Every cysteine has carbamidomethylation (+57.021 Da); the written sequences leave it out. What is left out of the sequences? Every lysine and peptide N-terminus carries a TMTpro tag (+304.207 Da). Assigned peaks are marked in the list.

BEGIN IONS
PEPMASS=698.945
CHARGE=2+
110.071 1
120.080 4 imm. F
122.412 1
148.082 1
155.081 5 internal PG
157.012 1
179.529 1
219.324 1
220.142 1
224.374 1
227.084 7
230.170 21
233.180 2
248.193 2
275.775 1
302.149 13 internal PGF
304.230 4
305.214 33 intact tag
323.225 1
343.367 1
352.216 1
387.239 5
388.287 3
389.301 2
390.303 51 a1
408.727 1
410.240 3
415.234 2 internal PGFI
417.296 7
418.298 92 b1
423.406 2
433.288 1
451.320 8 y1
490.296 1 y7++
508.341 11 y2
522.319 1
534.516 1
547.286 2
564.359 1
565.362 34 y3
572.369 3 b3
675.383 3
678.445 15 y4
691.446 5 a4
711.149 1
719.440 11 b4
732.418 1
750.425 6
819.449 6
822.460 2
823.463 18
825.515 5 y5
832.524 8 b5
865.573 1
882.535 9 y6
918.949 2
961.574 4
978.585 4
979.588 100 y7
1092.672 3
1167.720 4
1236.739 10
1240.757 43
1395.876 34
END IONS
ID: LPGFIGGK [0.99]
PTMs: only the fixed ones
Molecular formula: C54[13C]14H111N11[15N]4O15
Intensity explained: 65%
Bonds covered: 7 of 7
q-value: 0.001
Observed mass: 1395.875 Da

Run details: Digest: trypsin. Instrument = Orbitrap Exploris 480. Processing: isotope clusters collapsed and converted to charge 1; other peaks left as measured.